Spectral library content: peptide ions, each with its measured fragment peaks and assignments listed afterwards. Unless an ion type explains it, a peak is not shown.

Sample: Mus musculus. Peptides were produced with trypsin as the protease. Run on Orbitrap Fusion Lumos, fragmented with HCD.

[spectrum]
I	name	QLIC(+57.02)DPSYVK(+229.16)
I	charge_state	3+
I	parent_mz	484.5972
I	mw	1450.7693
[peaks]
#1 133.043|5 "imm. C(cam)"
#2 136.076|65 "imm. Y"
#3 157.097|3 "internal PS-CO"
#4 167.082|3 "internal PS-H2O"
#5 185.092|4 "internal PS"
#6 213.087|1 "internal DP"
#7 214.155|11 "a2"
#8 224.139|10 "b2-H2O"
#9 225.124|2 "b2-NH3"
#10 230.170|15 "whole tag"
#11 242.150|11 "b2"
#12 248.070|2 "internal C(+57.02)D-CO"
#13 274.122|3 "internal IC(+57.02)"
#14 276.065|17 "internal C(+57.02)D"
#15 337.224|6 "b3-H2O"
#16 338.208|5 "b3-NH3"
#17 355.235|10 "b3"
#18 359.250|2 "y1-NH3"
#19 373.118|1 "internal C(+57.02)DP"
#20 376.276|100 "y1"
#21 389.149|11 "internal IC(+57.02)D"
#22 460.151|1 "internal C(+57.02)DPS"
#23 469.259|1 "y6(2+)"
#24 475.345|68 "y2"
#25 497.255|4 "b4-H2O"
#26 502.233|1 "internal LIC(+57.02)D"
#27 515.265|2 "b4"
#28 612.281|23 "b5-H2O"
#29 630.292|7 "b5"
#30 638.408|27 "y3"
#31 707.429|2 "y4-H2O"
#32 725.440|8 "y4"
#33 796.366|4 "b7-H2O"
#34 804.483|2 "y5-H2O"
#35 822.492|4 "y5"
Certainty: almost certain

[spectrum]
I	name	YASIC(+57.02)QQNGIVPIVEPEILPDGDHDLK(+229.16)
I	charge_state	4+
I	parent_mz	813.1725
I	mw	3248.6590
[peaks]
#1 133.043|2 "imm. C(cam)"
#2 136.076|7 "imm. Y"
#3 183.149|39 "internal PI-CO"
#4 197.128|6 "internal VP"
#5 199.108|8 "internal EP-CO"
#6 201.123|2 "internal SI"
#7 207.113|5 "a2"
#8 211.144|32 "internal PI"
#9 213.160|2 "internal IV"
#10 215.139|2 "internal EI-CO"
#11 227.103|35 "internal EP"
#12 229.118|4 "internal VE"
#13 230.170|5 "whole tag"
#14 235.108|6 "b2"
#15 243.134|3 "internal EI"
#16 285.156|2 "internal NGI"
#17 289.097|8 "internal C(+57.02)Q"
#18 294.181|2 "y3-NH3(2+)"
#19 304.129|5 "b3-H2O"
#20 310.213|16 "internal IVP"
#21 322.140|5 "b3"
#22 338.135|9 "internal EPE-H2O"
#23 340.187|35 "internal PEI"
#24 356.145|2 "internal EPE"
#25 371.227|4 "y4(2+)"
#26 376.276|14 "y1"
#27 385.136|4 "internal PDGD"
#28 417.155|5 "internal C(+57.02)QQ"
#29 417.214|4 "b4-H2O"
#30 425.142|2 "internal DGDH"
#31 439.255|17 "internal PIVE"
#32 453.271|7 "internal PEIL"
#33 455.214|2 "internal VEPE"
#34 457.251|8 "y6(2+)"
#35 469.230|2 "internal EPEI"
#36 489.360|29 "y2"
#37 514.764|4 "y7(2+)"
#38 522.195|3 "internal PDGDH"
#39 531.198|2 "internal C(+57.02)QQN"
#40 554.286|6 "y8-H2O(2+)"
#41 563.291|43 "y8(2+)"
#42 577.243|2 "b5-H2O"
#43 604.387|17 "y3"
#44 610.828|2 "y9-H2O(2+)"
#45 619.833|12 "y9(2+)"
#46 637.221|6 "internal PDGDHD"
#47 665.351|5 "internal PIVEPE"
#48 676.375|3 "y10(2+)"
#49 676.876|3 "y10(2+) 13C"
#50 740.896|3 "y11(2+)"
#51 741.446|29 "y4"
#52 789.422|14 "y12(2+)"
#53 844.938|4 "y13-H2O(2+)"
#54 851.371|3 "b7"
#55 856.474|3 "y5"
#56 913.494|24 "y6"
#57 1004.426|4 "b9-H2O"
#58 1005.414|6 "b9-NH3"
#59 1022.435|15 "b9"
#60 1028.520|7 "y7"
#61 1107.560|7 "y8-H2O"
#62 1117.508|3 "b10-H2O"
#63 1118.502|3 "b10-NH3"
#64 1125.573|100 "y8"
#65 1135.519|5 "b10"
#66 1220.646|2 "y9-H2O"
#67 1234.591|3 "b11"
#68 1238.657|16 "y9"
#69 1351.741|3 "y10"
#70 1577.835|10 "y12"
Certainty: almost certain

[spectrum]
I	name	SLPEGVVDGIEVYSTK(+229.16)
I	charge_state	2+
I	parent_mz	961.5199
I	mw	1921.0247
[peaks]
#1 136.076|3 "imm. Y"
#2 143.118|3 "internal GI-CO"
#3 171.113|3 "internal GI"
#4 173.128|17 "a2"
#5 187.071|3 "internal EG"
#6 199.108|31 "internal PE-CO"
#7 201.123|6 "b2"
#8 227.103|70 "internal PE"
#9 229.118|3 "internal EV"
#10 230.170|38 "whole tag"
#11 268.129|4 "internal EGV-H2O"
#12 272.124|6 "internal VDG"
#13 280.166|4 "b3-H2O"
#14 284.124|100 "internal PEG"
#15 286.140|11 "internal EGV"
#16 300.155|4 "internal GIE"
#17 371.193|3 "internal GVVD"
#18 376.276|47 "y1"
#19 383.193|66 "internal PEGV"
#20 385.208|4 "internal EGVV"
#21 399.223|3 "internal GIEV"
#22 409.208|3 "b4-H2O"
#23 415.182|8 "internal DGIE"
#24 456.246|4 "a5"
#25 459.313|3 "y2-H2O"
#26 466.230|12 "b5-H2O"
#27 477.324|38 "y2"
#28 482.261|21 "internal PEGVV"
#29 484.241|4 "b5"
#30 546.345|4 "y3-H2O"
#31 555.314|6 "a6"
#32 564.356|79 "y3"
#33 565.298|6 "b6-H2O"
#34 583.310|3 "b6"
#35 597.288|18 "internal PEGVVD"
#36 709.409|4 "y4-H2O"
#37 727.419|96 "y4"
#38 826.487|44 "y5"
#39 937.518|12 "y6-H2O"
#40 938.522|12 "y6-H2O 13C"
#41 955.529|77 "y6"
#42 1068.614|13 "y7"
#43 1069.617|15 "y7 13C"
#44 1125.635|48 "y8"
#45 1222.650|4 "y9-H2O"
#46 1240.662|39 "y9"
#47 1321.720|3 "y10-H2O"
#48 1339.730|31 "y10"
#49 1495.822|4 "y12"
Certainty: almost certain

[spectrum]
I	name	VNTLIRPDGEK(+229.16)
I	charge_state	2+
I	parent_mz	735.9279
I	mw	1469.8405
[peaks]
#1 197.092|3 "b2-NH3"
#2 214.119|14 "b2"
#3 230.170|46 "whole tag"
#4 297.156|16 "b3-H2O"
#5 311.171|3 "internal NTL-H2O"
#6 315.166|30 "b3"
#7 329.182|4 "internal NTL"
#8 376.276|28 "y1"
#9 387.713|3 "y5(2+)"
#10 400.256|4 "a4"
#11 410.240|12 "b4-H2O"
#12 428.250|10 "b4"
#13 457.251|4 "y6-NH3(2+)"
#14 465.764|3 "y6(2+)"
#15 505.318|3 "y2"
#16 541.334|3 "b5"
#17 562.340|58 "y3"
#18 578.848|4 "y8(2+)"
#19 629.372|5 "y9(2+)"
#20 660.340|3 "y4-NH3"
#21 669.441|7 "a6"
#22 677.367|7 "y4"
#23 677.881|4 "y10-NH3(2+)"
#24 686.393|7 "y10(2+)"
#25 697.435|21 "b6"
#26 726.922|8 "parent-H2O(2+)"
#27 727.414|8 "parent-NH3(2+)"
#28 756.409|5 "y5-H2O"
#29 774.419|82 "y5"
#30 909.514|100 "b8"
#31 913.493|28 "y6-NH3"
#32 966.536|3 "b9"
#33 1026.577|9 "y7-NH3"
#34 1043.603|3 "y7"
#35 1067.583|8 "a10"
#36 1095.578|13 "b10"
#37 1139.660|3 "y8-NH3"
#38 1257.736|3 "y9"
Certainty: almost certain

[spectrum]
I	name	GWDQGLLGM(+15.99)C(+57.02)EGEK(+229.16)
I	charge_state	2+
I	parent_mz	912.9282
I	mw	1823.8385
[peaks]
#1 133.043|4 "imm. C(cam)"
#2 159.091|9 "imm. W"
#3 216.113|11 "a2"
#4 230.170|45 "whole tag"
#5 244.108|21 "b2"
#6 299.171|6 "internal QGL"
#7 301.114|20 "internal DQG"
#8 359.135|10 "b3"
#9 376.275|77 "y1"
#10 470.167|4 "b4-NH3"
#11 505.318|11 "y2"
#12 544.214|6 "b5"
#13 562.340|43 "y3"
#14 673.370|5 "y4-H2O"
#15 691.383|19 "y4"
#16 851.412|30 "y5"
#17 934.448|17 "y6-CH4SO"
#18 991.471|100 "y7-CH4SO"
#19 1055.469|22 "y7"
#20 1104.555|53 "y8-CH4SO"
#21 1168.554|8 "y8"
#22 1217.640|9 "y9-CH4SO"
#23 1274.661|19 "y10-CH4SO"
#24 1338.655|5 "y10"
Certainty: almost certain